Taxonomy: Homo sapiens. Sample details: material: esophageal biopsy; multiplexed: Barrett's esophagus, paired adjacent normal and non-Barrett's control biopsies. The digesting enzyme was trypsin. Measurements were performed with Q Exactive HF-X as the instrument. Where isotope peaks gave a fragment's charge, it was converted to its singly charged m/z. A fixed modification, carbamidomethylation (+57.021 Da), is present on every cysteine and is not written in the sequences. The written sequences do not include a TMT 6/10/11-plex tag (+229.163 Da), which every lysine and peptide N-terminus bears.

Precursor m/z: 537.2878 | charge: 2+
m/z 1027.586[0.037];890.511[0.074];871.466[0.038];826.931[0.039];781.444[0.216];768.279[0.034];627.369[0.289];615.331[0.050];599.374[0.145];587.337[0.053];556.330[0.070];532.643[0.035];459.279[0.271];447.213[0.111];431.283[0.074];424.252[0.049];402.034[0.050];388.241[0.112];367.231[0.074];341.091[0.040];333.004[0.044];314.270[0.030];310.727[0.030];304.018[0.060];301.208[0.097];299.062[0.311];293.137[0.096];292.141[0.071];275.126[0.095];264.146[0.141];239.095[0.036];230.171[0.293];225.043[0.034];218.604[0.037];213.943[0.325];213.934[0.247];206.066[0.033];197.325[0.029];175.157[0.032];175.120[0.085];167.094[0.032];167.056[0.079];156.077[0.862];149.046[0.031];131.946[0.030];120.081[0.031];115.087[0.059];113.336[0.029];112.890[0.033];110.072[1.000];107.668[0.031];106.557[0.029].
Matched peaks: imm H (110.072) | y1 (156.077) | tag ion (230.171) | y2-H2O (275.126) | internal PGH (292.141) | y2 (293.137) | b1 (301.208) | b2 (388.241) | a3 (431.283) | y4 (447.213) | b3 (459.279) | b4 (556.330) | a5 (599.374) | b5 (627.369) | b7 (781.444)
Candidate: ASAPAPGHH
P(correct): 0.85
Competing matches: something unlisted, 0.15
Precursor mass error: -0.6 ppm; Matched intensity: 61%; Bond coverage: 7 of 8; Taxon: Homo sapiens; Observed mass: 1072.561 Da